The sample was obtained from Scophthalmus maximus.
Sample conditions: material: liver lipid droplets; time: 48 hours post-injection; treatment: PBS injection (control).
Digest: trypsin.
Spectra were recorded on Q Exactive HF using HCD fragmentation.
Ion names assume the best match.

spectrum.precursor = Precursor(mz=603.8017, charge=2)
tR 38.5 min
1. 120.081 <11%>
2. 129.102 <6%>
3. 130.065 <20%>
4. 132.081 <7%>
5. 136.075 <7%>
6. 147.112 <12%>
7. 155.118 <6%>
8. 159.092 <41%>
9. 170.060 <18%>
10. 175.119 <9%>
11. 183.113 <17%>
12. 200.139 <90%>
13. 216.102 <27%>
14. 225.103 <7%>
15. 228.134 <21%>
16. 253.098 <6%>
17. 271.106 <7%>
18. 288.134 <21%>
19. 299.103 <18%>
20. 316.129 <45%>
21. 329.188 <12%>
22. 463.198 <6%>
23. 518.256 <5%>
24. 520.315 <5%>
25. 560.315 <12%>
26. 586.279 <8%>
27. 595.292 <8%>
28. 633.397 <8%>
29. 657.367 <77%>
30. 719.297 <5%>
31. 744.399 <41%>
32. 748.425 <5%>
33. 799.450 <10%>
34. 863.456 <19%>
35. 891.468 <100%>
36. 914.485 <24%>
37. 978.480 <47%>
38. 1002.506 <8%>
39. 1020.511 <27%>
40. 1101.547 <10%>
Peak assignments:
120.081: F immonium
159.092: W immonium
175.119: y1+
288.134: a2+
316.129: b2+
329.188: y6++
463.198: b3+
560.315: y5+
595.292: prec-NH3++
657.367: y6+
744.399: y7+
891.468: y8+
1002.506: y9-H2O+
1020.511: y9+
Candidate: WEFSPGQSLR
Estimated probability: 99%
Mods: none
Formula: C55H79N15O16
Calculated mass: 1205.5829 Da
Precursor mass error: +4.9 ppm
Explained intensity: 50%
Cleavages seen: 6 of 9
Measured neutral mass: 1205.589 Da